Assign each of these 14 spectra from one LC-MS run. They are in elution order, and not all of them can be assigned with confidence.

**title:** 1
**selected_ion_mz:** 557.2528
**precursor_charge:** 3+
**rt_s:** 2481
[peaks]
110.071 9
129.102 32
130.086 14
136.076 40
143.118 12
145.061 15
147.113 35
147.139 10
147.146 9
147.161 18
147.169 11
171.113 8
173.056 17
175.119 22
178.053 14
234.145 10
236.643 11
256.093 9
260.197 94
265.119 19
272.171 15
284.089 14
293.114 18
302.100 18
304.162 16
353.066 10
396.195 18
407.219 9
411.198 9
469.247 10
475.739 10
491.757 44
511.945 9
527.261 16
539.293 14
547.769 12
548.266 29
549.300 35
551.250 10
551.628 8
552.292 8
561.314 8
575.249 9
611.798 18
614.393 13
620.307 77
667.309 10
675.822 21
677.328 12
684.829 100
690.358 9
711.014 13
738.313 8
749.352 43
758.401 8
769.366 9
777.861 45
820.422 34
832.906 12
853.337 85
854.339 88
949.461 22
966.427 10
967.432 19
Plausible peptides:
1. DGEEQEEPRGKE(-h2o)ER (prob. 40%)
2. DGEEQEE(-h2o)PRGKEER (prob. 40%)
The doubt is over which residue is modified.
Ions assigned, assuming the first: y1+ = 175.119, y2+ = 304.162, y8++ = 491.757, y10++ = 620.307, y11++ = 684.829, y12++ = 749.352, y13++ = 777.861, b2+ = 173.056, b3+ = 302.100, y9-NH3++ = 547.769, y10-NH3++ = 611.798, y11-H2O++ = 675.822, b3-H2O+ = 284.089, a2+ = 145.061, p-H2O+++ = 551.250

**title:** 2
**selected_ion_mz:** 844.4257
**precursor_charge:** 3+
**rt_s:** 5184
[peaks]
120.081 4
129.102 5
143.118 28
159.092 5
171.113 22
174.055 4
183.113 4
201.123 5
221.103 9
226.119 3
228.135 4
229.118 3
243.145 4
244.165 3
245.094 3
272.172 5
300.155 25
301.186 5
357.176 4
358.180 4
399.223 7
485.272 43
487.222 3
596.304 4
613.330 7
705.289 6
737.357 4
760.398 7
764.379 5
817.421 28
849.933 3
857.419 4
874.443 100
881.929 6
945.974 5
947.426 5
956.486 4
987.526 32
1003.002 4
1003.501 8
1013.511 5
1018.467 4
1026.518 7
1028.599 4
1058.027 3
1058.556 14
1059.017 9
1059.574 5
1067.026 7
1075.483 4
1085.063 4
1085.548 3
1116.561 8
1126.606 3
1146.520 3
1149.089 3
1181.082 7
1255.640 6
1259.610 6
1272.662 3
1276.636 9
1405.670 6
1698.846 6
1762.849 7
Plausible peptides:
1. AVEVQNKPM(ox)IEW(diox)ALGGFQPSGPK (prob. 85%)
Elemental formula: C113H175N29O35S; Precursor error: +1.1 ppm; Taxon: Homo sapiens
Ions assigned: y2+ = 244.165, y3+ = 301.186, y5+ = 485.272, y6+ = 613.330, y7+ = 760.398, y8+ = 817.421, y9+ = 874.443, y10+ = 987.526, y11+ = 1058.556, y12+ = 1276.636, y13+ = 1405.670, y16+ = 1762.849, y16++ = 881.929, y17++ = 945.974, y18++ = 1003.002, y19++ = 1067.026, y20++ = 1116.561, y21++ = 1181.082, b2+ = 171.113, b3+ = 300.155, b4+ = 399.223, b9+ = 1013.511, b11+ = 1255.640, b12++ = 737.357, y1-H2O+ = 129.102, y6-NH3+ = 596.304, y9-NH3+ = 857.419, y12-NH3+ = 1259.610, y16-CH4SO+ = 1698.846, y16-CH4SO++ = 849.933, y19-H2O++ = 1058.027, y21-CH4SO++ = 1149.089, a2+ = 143.118, int(VE-CO) = 201.123, int(QP) = 226.119, int(VQ) = 228.135, int(VE) = 229.118, int(NK) = 243.145, int(PM(ox)) = 245.094, int(EVQ) = 357.176, int(PM(ox)I) = 358.180, int(PM(ox)IE) = 487.222, int(PM(ox)IEW(diox)) = 705.289, immonium F = 120.081, immonium W = 159.092, y18++ M+1 = 1003.501

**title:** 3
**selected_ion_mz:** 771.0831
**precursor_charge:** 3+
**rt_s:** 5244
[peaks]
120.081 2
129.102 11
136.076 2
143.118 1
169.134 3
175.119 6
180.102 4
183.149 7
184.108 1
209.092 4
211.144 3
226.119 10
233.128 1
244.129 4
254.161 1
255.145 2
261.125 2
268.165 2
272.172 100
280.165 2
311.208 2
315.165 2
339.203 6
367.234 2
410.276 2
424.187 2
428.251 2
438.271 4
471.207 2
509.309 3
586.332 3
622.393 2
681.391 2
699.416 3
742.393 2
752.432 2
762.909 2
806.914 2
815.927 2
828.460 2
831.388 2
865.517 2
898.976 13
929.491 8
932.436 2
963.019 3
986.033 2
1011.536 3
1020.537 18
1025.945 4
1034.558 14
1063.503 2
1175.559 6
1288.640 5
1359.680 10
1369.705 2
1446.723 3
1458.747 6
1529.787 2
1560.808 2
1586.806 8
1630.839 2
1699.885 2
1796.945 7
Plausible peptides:
1. DKPLGAVALKSYE(-h2o)EELAKDPR (prob. 30%)
2. DKPLGAVALKSYEE(-h2o)ELAKDPR (prob. 30%)
3. DKPLGAVALKS(-h2o)YEEELAKDPR (prob. 25%)
The doubt is over which residue is modified.
Taxon: Escherichia coli
Ions assigned, assuming the first: y1+ = 175.119, y2+ = 272.172, y5+ = 586.332, y6+ = 699.416, y7+ = 828.460, y12+ = 1446.723, y14+ = 1630.839, y14++ = 815.927, y17++ = 929.491, y18++ = 986.033, y19++ = 1034.558, b2+ = 244.129, b7+ = 681.391, b8+ = 752.432, b9+ = 865.517, b14++ = 742.393, b15++ = 806.914, b17+ = 1796.945, b17++ = 898.976, b18++ = 963.019, b19++ = 1020.537, y2-H2O+ = 254.161, y2-NH3+ = 255.145, b2-H2O+ = 226.119, b19-H2O++ = 1011.536, int(PL-CO) = 183.149, int(PL) = 211.144, int(PLG) = 268.165, int(AKD) = 315.165, int(PLGA) = 339.203, int(LAKD) = 428.251, int(PLGAV) = 438.271, int(PLGAVA) = 509.309, immonium Y = 136.076

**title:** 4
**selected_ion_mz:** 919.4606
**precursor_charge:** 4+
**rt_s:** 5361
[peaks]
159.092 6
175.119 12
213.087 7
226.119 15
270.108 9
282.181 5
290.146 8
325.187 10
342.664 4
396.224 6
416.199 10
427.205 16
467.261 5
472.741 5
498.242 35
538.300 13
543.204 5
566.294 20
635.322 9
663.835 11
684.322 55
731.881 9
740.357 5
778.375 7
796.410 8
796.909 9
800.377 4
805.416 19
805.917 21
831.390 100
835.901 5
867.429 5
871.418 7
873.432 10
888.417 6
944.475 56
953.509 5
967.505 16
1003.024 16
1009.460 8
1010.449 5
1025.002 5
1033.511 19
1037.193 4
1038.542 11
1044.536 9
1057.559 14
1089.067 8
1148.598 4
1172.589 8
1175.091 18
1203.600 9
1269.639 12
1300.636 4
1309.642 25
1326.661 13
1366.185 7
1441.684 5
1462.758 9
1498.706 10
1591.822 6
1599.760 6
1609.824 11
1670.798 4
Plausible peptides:
1. VTVEHPDKLEEK(cam)FPQVAATGDGPDIIFWAHDR (prob. 50%)
2. VTVEHPDKLEE(cam)KFPQVAATGDGPDIIFWAHDR (prob. 15%)
3. VTVEHPDK(cam)LEEKFPQVAATGDGPDIIFWAHDR (prob. 5%)
The doubt is over which residue is modified.
Ions assigned, assuming the first: y1+ = 175.119, y2+ = 290.146, y3+ = 427.205, y4+ = 498.242, y5+ = 684.322, y5++ = 342.664, y6+ = 831.390, y6++ = 416.199, y7+ = 944.475, y7++ = 472.741, y8+ = 1057.559, y9+ = 1172.589, y10+ = 1269.639, y10++ = 635.322, y11+ = 1326.661, y11++ = 663.835, y12+ = 1441.684, y13+ = 1498.706, y14+ = 1599.760, y14++ = 800.377, y15+ = 1670.798, y15++ = 835.901, y16++ = 871.418, y19++ = 1033.511, y27+++ = 1037.193, b5+ = 566.294, b7+ = 778.375, b10+ = 1148.598, b12+ = 1462.758, b12++ = 731.881, b13+ = 1609.824, b13++ = 805.416, b16++ = 967.505, b17++ = 1003.024, b18++ = 1038.542, b19++ = 1089.067, b21++ = 1175.091, b22++ = 1203.600, b24++ = 1309.642, b24+++ = 873.432, b25++ = 1366.185, y19-NH3++ = 1025.002, b3-H2O+ = 282.181, b13-H2O+ = 1591.822, b13-H2O++ = 796.410, b13-NH3++ = 796.909, b24-H2O++ = 1300.636, a5+ = 538.300, int(PD) = 213.087, int(PQ) = 226.119, int(DGP) = 270.108, int(PQV) = 325.187, int(PQVA) = 396.224, int(PQVAA) = 467.261, immonium W = 159.092, b13++ M+1 = 805.917

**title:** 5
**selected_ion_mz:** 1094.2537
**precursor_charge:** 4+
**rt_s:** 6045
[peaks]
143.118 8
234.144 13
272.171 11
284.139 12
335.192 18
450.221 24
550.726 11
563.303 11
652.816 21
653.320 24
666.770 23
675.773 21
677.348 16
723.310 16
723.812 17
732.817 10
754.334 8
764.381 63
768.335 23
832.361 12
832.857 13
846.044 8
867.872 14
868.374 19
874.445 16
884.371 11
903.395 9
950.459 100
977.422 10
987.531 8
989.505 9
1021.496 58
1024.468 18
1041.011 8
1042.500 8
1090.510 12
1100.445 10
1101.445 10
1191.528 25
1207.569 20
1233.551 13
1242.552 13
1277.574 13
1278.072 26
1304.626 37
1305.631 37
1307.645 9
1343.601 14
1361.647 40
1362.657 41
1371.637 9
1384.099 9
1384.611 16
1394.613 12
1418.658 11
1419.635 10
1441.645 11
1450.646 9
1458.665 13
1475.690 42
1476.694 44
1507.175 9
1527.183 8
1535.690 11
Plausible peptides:
1. NK(cm)HM(ox)NADTDYSIAEAAFNKGETAMTINGPWAWSNIDTSK (prob. 65%)
Ions assigned: y2+ = 234.144, y3+ = 335.192, y4+ = 450.221, y5+ = 563.303, y6+ = 677.348, y7+ = 764.381, y8+ = 950.459, y9+ = 1021.496, y10+ = 1207.569, y11+ = 1304.626, y11++ = 652.816, y12+ = 1361.647, y13+ = 1475.690, b9+ = 1101.445, b12++ = 732.817, b13++ = 768.335, b14++ = 832.857, b15++ = 868.374, b17++ = 977.422, b21++ = 1191.528, b23++ = 1277.574, b27++ = 1507.175, b28++ = 1535.690, y13-NH3+ = 1458.665, b12-H2O++ = 723.812, b22-NH3++ = 1233.551, b25-H2O++ = 1384.611, b26-NH3++ = 1441.645, b28-NH3++ = 1527.183, int(PW) = 284.139, y11++ M+1 = 653.320, b23++ M+1 = 1278.072, y11+ M+1 = 1305.631, y12+ M+1 = 1362.657, y13+ M+1 = 1476.694

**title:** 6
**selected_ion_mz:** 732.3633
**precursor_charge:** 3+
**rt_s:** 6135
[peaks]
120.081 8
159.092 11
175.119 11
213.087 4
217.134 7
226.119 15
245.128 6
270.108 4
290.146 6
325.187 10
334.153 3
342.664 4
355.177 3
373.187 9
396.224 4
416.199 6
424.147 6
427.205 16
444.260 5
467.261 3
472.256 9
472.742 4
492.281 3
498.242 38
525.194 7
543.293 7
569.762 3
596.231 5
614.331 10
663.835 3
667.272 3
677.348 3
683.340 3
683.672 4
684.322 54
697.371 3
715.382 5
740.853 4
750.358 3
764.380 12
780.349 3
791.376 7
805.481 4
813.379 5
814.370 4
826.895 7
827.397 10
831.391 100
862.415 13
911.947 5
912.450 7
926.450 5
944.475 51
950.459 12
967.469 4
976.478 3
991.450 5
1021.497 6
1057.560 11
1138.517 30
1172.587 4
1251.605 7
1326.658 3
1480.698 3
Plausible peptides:
1. FPQVAATGD(-h2o)GPDIIFWAHDR (prob. 85%)
Elemental formula: C102H143N27O28; Precursor error: +3.9 ppm; Taxon: Escherichia coli
Ions assigned: y1+ = 175.119, y2+ = 290.146, y3+ = 427.205, y4+ = 498.242, y5+ = 684.322, y5++ = 342.664, y6+ = 831.391, y6++ = 416.199, y7+ = 944.475, y7++ = 472.742, y8+ = 1057.560, y9+ = 1172.587, y11+ = 1326.658, y11++ = 663.835, y13+ = 1480.698, y13++ = 740.853, y14++ = 791.376, y15++ = 826.895, y16++ = 862.415, y17++ = 911.947, y19+++ = 683.340, b2+ = 245.128, b3+ = 373.187, b4+ = 472.256, b5+ = 543.293, b6+ = 614.331, b7+ = 715.382, b12+ = 1138.517, b13+ = 1251.605, y5-NH3++ = 334.153, y6-H2O+ = 813.379, y6-NH3+ = 814.370, y18-NH3++ = 967.469, b3-H2O+ = 355.177, b7-H2O+ = 697.371, a2+ = 217.134, a4+ = 444.260, int(PD) = 213.087, int(PQ) = 226.119, int(GPD) = 270.108, int(PQV) = 325.187, int(PQVA) = 396.224, int(PQVAA) = 467.261, immonium F = 120.081, immonium W = 159.092, y19+++ M+1 = 683.672, y15++ M+1 = 827.397, y17++ M+1 = 912.450

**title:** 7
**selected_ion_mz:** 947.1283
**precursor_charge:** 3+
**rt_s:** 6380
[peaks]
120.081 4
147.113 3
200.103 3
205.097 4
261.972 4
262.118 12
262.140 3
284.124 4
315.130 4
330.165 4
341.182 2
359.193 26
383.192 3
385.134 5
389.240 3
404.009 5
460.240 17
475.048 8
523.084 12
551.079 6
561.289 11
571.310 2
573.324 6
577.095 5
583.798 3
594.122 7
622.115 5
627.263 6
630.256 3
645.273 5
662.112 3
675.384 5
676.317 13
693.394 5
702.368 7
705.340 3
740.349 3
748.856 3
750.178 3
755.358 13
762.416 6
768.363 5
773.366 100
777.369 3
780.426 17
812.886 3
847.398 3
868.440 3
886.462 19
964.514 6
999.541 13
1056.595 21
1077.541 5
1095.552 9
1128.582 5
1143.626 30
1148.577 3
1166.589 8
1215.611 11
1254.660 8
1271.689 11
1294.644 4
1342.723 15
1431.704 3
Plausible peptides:
1. DPAVISKSPSMAQDSGASELLPN(-nh3)GDLEK (prob. 40%)
Ions assigned: y1+ = 147.113, y3+ = 389.240, y5+ = 561.289, y7+ = 755.358, y8+ = 868.440, b3+ = 284.124, b4+ = 383.192, b7-H2O+ = 693.394, b8-H2O+ = 780.426, b10-H2O+ = 964.514, b11-H2O+ = 1095.552, b12-H2O+ = 1166.589, b12-H2O++ = 583.798, b13-H2O+ = 1294.644, b14-H2O++ = 705.340, b15-H2O++ = 748.856, b16-H2O++ = 777.369, b17-H2O++ = 812.886

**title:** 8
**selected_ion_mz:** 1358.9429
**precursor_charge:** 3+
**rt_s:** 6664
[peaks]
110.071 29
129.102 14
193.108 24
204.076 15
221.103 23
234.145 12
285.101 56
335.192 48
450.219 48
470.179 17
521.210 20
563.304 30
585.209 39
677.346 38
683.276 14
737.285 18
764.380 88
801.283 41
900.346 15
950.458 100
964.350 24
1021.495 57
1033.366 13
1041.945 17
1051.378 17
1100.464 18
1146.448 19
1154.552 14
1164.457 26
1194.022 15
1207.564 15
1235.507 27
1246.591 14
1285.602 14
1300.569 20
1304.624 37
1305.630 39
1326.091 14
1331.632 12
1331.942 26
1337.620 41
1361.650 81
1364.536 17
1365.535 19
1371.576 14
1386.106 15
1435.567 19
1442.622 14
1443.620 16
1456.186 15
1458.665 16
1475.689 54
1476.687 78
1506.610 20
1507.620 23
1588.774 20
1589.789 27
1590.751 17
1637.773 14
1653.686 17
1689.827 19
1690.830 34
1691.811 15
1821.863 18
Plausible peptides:
1. HM(ox)NADTDYSIAEAAFN(deam)KGETAMTINGPWAWSNIDTSK (prob. 45%)
Ions assigned: y2+ = 234.145, y3+ = 335.192, y4+ = 450.219, y5+ = 563.304, y6+ = 677.346, y7+ = 764.380, y8+ = 950.458, y9+ = 1021.495, y10+ = 1207.564, y11+ = 1304.624, y12+ = 1361.650, y13+ = 1475.689, y14+ = 1588.774, y15+ = 1689.827, y27++ = 1456.186, y30++ = 1637.773, b2+ = 285.101, b4+ = 470.179, b5+ = 585.209, b7+ = 801.283, b8+ = 964.350, b9+ = 1051.378, b10+ = 1164.457, b11+ = 1235.507, b12+ = 1364.536, b13+ = 1435.567, b14+ = 1506.610, b15+ = 1653.686, b19++ = 1041.945, b24++ = 1300.569, b26++ = 1386.106, y1-H2O+ = 129.102, y13-NH3+ = 1458.665, b2-CH4SO+ = 221.103, b5-CH4SO+ = 521.210, b7-CH4SO+ = 737.285, b8-CH4SO+ = 900.346, b9-H2O+ = 1033.366, b10-CH4SO+ = 1100.464, b10-H2O+ = 1146.448, b13-CH4SO+ = 1371.576, b14-CH4SO+ = 1442.622, immonium H = 110.071, y11+ M+1 = 1305.630, b12+ M+1 = 1365.535, b14-CH4SO+ M+1 = 1443.620, y13+ M+1 = 1476.687, b14+ M+1 = 1507.620, y14+ M+1 = 1589.789, y15+ M+1 = 1690.830

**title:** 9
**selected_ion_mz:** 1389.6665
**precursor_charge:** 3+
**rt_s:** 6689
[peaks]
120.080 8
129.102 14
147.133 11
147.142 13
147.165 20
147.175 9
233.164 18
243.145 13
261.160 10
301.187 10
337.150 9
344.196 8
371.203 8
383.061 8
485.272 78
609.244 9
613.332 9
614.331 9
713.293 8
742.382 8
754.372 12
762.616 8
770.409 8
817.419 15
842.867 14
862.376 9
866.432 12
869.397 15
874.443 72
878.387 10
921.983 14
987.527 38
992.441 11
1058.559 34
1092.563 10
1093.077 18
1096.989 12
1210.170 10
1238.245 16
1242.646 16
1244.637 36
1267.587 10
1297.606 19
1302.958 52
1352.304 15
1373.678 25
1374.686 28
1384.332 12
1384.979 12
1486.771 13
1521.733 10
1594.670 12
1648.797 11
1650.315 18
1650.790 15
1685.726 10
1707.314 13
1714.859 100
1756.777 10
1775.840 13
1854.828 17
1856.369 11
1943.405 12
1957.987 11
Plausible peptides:
1. LFPVC(cam)HDSDE(-h2o)SDTAKAVEVQNKPMIEWALGGFQPSGPK (prob. 15%)
2. LFPVC(cam)HDSDESD(-h2o)TAKAVEVQNKPMIEWALGGFQPSGPK (prob. 15%)
3. LFPVC(cam)HDSD(-h2o)ESDTAKAVEVQNKPMIEWALGGFQPSGPK (prob. 15%)
4. LFPVC(cam)HDS(-h2o)DESDTAKAVEVQNKPMIEWALGGFQPSGPK (prob. 15%)
The doubt is over which residue is modified.
Ions assigned, assuming the first: y3+ = 301.187, y5+ = 485.272, y6+ = 613.332, y8+ = 817.419, y9+ = 874.443, y10+ = 987.527, y11+ = 1058.559, y12+ = 1244.637, y13+ = 1373.678, y14+ = 1486.771, y16+ = 1714.859, y17++ = 921.983, y20++ = 1092.563, y32++ = 1707.314, y33++ = 1775.840, y36+++ = 1302.958, b2+ = 261.160, b6+ = 754.372, b7+ = 869.397, b15++ = 842.867, b16++ = 878.387, b17+ = 1854.828, b18++ = 992.441, y1-H2O+ = 129.102, y7-H2O+ = 742.382, b2-H2O+ = 243.145, b20-H2O++ = 1096.989, a2+ = 233.164, int(FPV) = 344.196, int(QNK) = 371.203, int(PVC(cam)HD) = 609.244, immonium F = 120.080, y13+ M+1 = 1374.686

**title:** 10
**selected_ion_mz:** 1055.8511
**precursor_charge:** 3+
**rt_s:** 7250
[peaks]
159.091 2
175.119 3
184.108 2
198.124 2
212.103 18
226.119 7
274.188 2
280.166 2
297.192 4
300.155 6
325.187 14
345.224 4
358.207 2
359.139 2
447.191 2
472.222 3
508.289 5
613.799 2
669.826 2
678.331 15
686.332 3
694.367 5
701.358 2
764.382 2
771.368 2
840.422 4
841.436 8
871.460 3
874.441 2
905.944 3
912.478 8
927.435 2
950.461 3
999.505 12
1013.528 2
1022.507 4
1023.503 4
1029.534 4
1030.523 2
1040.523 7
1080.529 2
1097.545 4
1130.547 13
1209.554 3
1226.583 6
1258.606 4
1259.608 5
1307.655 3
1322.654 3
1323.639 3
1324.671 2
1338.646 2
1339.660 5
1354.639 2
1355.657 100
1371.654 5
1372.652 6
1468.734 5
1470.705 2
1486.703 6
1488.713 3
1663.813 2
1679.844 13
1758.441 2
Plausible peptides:
1. IAATME(-h2o)NAQKGEIM(ox)PNIPQMSAFWYAVR (prob. 45%)
2. IAAT(-h2o)MENAQKGEIM(ox)PNIPQMSAFWYAVR (prob. 30%)
The doubt is over which residue is modified.
Ions assigned, assuming the first: y1+ = 175.119, y2+ = 274.188, y3+ = 345.224, y4+ = 508.289, y5+ = 694.367, y6+ = 841.436, y7+ = 912.478, y8+ = 999.505, y9+ = 1130.547, y10+ = 1258.606, y11+ = 1355.657, y11++ = 678.331, y12+ = 1468.734, y14+ = 1679.844, y14++ = 840.422, b10+ = 1040.523, b11+ = 1097.545, b12+ = 1226.583, b12++ = 613.799, b13+ = 1339.660, b14+ = 1486.703, b17++ = 905.944, b10-H2O+ = 1022.507, b12-NH3+ = 1209.554, int(PN-CO) = 184.108, int(PQ-CO) = 198.124, int(PN) = 212.103, int(PQ) = 226.119, int(GEI) = 300.155, int(PNI) = 325.187, int(M(ox)PN) = 359.139, int(GEIM(ox)) = 447.191, int(IM(ox)PN) = 472.222, immonium W = 159.091, b10-H2O+ M+1 = 1023.503, y10+ M+1 = 1259.608

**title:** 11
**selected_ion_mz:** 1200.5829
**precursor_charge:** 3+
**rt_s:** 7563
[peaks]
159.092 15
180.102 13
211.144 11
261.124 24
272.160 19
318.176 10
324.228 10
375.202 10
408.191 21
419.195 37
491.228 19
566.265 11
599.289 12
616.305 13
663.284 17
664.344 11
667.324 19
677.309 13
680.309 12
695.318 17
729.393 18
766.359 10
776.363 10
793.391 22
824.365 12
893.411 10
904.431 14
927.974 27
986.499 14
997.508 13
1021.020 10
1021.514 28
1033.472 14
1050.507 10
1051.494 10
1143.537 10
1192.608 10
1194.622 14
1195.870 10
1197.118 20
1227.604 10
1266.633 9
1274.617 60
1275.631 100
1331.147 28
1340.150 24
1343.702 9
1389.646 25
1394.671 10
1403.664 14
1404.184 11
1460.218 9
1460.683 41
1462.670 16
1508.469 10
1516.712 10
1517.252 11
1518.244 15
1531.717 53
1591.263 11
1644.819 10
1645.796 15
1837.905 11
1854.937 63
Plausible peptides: no reliable match

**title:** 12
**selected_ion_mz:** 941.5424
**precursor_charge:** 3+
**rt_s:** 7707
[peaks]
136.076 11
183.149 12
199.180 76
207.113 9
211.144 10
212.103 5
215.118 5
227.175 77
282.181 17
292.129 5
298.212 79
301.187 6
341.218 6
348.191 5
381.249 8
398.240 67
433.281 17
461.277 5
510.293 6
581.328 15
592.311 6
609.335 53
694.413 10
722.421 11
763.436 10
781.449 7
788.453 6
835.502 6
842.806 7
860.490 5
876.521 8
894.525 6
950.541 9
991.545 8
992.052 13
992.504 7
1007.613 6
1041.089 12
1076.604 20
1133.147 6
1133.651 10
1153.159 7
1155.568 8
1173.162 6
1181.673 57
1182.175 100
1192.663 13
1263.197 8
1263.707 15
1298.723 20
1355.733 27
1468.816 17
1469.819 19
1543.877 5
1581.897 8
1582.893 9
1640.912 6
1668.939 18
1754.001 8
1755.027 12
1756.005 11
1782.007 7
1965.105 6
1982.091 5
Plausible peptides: unassigned

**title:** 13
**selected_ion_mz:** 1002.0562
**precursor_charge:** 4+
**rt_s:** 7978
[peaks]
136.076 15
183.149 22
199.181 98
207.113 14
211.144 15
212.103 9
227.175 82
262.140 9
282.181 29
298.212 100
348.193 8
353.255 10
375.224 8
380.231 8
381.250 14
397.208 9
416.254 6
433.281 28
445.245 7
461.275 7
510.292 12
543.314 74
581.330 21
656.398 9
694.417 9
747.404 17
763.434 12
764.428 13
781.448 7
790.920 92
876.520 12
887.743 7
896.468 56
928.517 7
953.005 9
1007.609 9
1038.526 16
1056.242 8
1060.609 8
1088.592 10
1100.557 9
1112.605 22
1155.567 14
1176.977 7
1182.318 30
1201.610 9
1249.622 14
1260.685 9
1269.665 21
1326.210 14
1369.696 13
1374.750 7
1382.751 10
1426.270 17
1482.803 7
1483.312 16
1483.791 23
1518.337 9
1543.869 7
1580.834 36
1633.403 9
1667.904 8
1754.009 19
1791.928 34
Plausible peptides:
1. LIAYPIAVEALSLIYNKDLLPNPPK(cam)TWEEIPALDK (prob. 70%)
Ions assigned: y2+ = 262.140, y3+ = 375.224, y5+ = 543.314, y6+ = 656.398, y9+ = 1100.557, y10+ = 1201.610, y12+ = 1483.791, y13+ = 1580.834, y13++ = 790.920, y15+ = 1791.928, y15++ = 896.468, y16++ = 953.005, y21++ = 1269.665, y22++ = 1326.210, y23++ = 1382.751, y24++ = 1426.270, y25++ = 1482.803, y26++ = 1518.337, y28+++ = 1088.592, y29++ = 1667.904, y31+++ = 1182.318, b2+ = 227.175, b3+ = 298.212, b4+ = 461.275, y11-NH3+ = 1369.696, a2+ = 199.181, a4+ = 433.281, int(PI-CO) = 183.149, int(PI) = 211.144, int(PN) = 212.103, int(PIA) = 282.181, int(IAY) = 348.193, int(PPK(cam)) = 380.231, int(PIAV) = 381.250, int(PALD) = 397.208, int(IAYP) = 445.245, int(PIAVE) = 510.292, int(PIAVEA) = 581.330, immonium Y = 136.076, y25++ M+1 = 1483.312

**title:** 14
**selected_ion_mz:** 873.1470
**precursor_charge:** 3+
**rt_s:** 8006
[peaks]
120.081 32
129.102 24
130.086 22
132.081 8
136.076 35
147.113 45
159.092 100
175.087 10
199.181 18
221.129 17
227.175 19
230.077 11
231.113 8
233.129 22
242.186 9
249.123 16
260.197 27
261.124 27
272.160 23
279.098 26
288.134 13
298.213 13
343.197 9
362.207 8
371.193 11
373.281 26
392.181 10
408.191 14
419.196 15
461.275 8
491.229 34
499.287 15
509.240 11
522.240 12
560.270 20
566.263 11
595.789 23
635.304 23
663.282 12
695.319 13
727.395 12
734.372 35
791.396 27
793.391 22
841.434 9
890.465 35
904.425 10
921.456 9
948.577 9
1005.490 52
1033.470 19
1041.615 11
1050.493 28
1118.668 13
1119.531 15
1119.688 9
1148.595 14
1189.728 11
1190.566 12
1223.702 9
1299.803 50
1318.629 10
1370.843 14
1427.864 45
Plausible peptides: no confident match

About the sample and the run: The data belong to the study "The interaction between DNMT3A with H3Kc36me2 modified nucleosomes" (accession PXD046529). Sampled organism(s): Homo sapiens. Sample details: material: recombinant DNMT3A1 (1-427) in complex with H3Kc36me2 nucleosomes; treatment: EDC/sulfo-NHS cross-linking; extract: gel bands above DNMT3A1 1-427, tryptic digest. The peptides come from proteins digested with trypsin. The mass spectrometer was Orbitrap Fusion Lumos.